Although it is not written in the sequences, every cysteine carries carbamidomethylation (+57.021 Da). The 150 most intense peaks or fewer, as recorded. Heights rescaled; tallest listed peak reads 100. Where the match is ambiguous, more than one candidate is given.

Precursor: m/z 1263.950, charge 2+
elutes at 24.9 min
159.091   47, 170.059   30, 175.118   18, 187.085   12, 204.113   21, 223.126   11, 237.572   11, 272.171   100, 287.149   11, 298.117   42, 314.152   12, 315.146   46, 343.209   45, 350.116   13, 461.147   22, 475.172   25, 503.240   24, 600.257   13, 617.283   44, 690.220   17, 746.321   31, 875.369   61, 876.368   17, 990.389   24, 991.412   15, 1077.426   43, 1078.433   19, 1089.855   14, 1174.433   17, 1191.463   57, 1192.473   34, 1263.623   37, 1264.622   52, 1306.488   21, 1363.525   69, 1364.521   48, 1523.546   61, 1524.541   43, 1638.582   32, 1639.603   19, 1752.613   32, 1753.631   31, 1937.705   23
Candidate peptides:
- WQCDGQNDCGDNSDEENCAPR (99%)
Calculated monoisotopic mass: 2525.8867 Da | Intensity explained: 78% | Cleavages seen: 18 of 20 | Protein match: Low-density lipoprotein receptor-related protein 2 (LRP2, P98164) | Taxon: Homo sapiens | Residues the ladder does not order: W1-Q2, G5-Q6
Explained peaks: 159.091 [immonium W], 175.118 [y_1], 272.171 [y_2], 287.149 [a_2], 298.117 [b_2-NH3], 315.146 [b_2], 343.209 [y_3], 461.147 [internal-QCDG], 475.172 [b_3], 503.240 [y_4], 600.257 [y_5-NH3], 617.283 [y_5], 746.321 [y_6], 875.369 [y_7], 876.368 [y_7+i], 990.389 [y_8], 1077.426 [y_9], 1078.433 [y_9+i], 1174.433 [y_10-NH3], 1191.463 [y_10], 1192.473 [y_10+i], 1306.488 [y_11], 1363.525 [y_12], 1364.521 [y_12+i], 1523.546 [y_13], 1524.541 [y_13+i], 1638.582 [y_14], 1752.613 [y_15], 1937.705 [y_17]

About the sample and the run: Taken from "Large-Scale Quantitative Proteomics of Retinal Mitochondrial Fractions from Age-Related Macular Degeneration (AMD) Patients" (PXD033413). The sample analysed here came from Homo sapiens. The sample: material: retinal pigment epithelium, organelle-enriched fraction; clinical group: early AMD (Minnesota Grading System stage 2). Protein cleavage by trypsin. Instrument for these spectra: Orbitrap Fusion Lumos.